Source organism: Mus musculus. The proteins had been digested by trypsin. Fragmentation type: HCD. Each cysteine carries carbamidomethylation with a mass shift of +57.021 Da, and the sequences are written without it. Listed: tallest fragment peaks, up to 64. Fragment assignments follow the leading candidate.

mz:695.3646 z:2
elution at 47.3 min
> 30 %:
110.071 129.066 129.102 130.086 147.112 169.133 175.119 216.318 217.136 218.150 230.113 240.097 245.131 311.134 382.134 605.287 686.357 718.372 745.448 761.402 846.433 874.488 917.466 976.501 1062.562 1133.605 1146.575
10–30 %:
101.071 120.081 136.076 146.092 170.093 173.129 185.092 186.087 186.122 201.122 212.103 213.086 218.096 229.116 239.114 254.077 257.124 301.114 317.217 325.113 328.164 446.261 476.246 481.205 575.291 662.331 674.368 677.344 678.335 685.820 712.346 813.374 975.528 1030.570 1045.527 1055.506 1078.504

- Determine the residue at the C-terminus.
  Lysine [K].

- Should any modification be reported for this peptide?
  No.

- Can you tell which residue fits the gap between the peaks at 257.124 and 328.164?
  Measured gap 71.040 versus residue mass 71.037: a match to alanine (A).

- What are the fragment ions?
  {"y1 +K": 147.11, "y2 +A": 218.15, "y3 +V": 317.22, "y4 +E": 446.26, "y6 +DI": 674.37, "y7 +S": 761.40, "y8 +L": 874.49, "y9 +T": 975.53, "y10 +S": 1062.56, "y11 +A": 1133.61, "b2 +QQ": 257.12, "b3 +A": 328.16, "y1-H2O": 129.10, "y1-NH3": 130.09, "y2-NH3": 201.12, "b2-H2O": 239.11, "b2-NH3": 240.10, "b3-NH3": 311.13, "b8-H2O": 813.37, "b10-H2O": 1055.51, "a1": 101.07, "precursor-H2O++": 686.36}

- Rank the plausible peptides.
  QQASTLSDIEVAK, 0.99

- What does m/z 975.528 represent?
  At m/z 975.528: y9, corresponding to the last 9 residues (TLSDIEVAK), charge 1+.